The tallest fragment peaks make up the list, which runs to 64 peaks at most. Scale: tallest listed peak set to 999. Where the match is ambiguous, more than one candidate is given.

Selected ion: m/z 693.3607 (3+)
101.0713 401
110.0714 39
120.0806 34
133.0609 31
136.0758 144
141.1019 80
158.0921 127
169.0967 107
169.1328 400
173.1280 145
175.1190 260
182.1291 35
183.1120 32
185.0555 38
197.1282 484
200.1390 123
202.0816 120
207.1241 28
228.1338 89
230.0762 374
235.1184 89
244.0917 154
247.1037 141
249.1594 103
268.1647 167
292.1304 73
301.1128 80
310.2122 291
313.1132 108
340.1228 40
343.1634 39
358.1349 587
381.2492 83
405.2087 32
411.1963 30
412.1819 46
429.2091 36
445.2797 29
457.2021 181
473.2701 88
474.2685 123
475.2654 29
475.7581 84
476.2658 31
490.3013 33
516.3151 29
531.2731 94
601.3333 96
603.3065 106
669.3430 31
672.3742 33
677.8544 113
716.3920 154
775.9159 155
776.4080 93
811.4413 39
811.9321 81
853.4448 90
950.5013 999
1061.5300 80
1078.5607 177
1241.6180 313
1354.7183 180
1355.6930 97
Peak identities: imm(Q) at 101.0713 | imm(H) at 110.0714 | imm(Y) at 136.0758 | int. AP-CO at 141.1019 | y1-NH3 at 158.0921 | int. AP at 169.0967 | int. PV-CO at 169.1328 | y1 at 175.1190 | int. PV at 197.1282 | int. QV-CO at 200.1390 | a2 at 202.0816 | int. PH-CO at 207.1241 | int. QV at 228.1338 | b2 at 230.0762 | int. PH at 235.1184 | int. DQ at 244.0917 | int. VAP at 268.1647 | int. YQ at 292.1304 | int. PVL at 310.2122 | b3-H2O at 340.1228 | b3 at 358.1349 | int. APVL at 381.2492 | int. LYQ at 405.2087 | a4 at 429.2091 | b4 at 457.2021 | y4 at 474.2685 | y8^2 at 475.7581 | y9-NH3^2 at 531.2731 | int. PVLYQ at 601.3333 | y5 at 603.3065 | y11-NH3^2 at 669.3430 | y11^2 at 677.8544 | y6 at 716.3920 | y13^2 at 775.9159 | y14^2 at 811.4413 | y7 at 853.4448 | y8 at 950.5013 | y9-NH3 at 1061.5300 | y9 at 1078.5607 | y10 at 1241.6180 | y11 at 1354.7183
Peptide: [Carbamidomethyl]-GDQVAPVLYQPHLEALDR
Certainty: 0.65
Could also be: GD[Carbamidomethyl]QVAPVLYQPHLEALDR (confidence 0.05); something else (confidence 0.30)
Measured neutral mass: 2077.060 Da

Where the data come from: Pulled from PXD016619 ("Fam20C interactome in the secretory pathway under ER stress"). The sample under study is from Homo sapiens. Experimental condition: strain: HepG2; material: cells; genotype: FLAG-tagged Fam20C overexpression; extract: anti-FLAG immunoprecipitation, in-gel digest. Peptides were generated by digestion with trypsin. Measured on Q Exactive (HCD).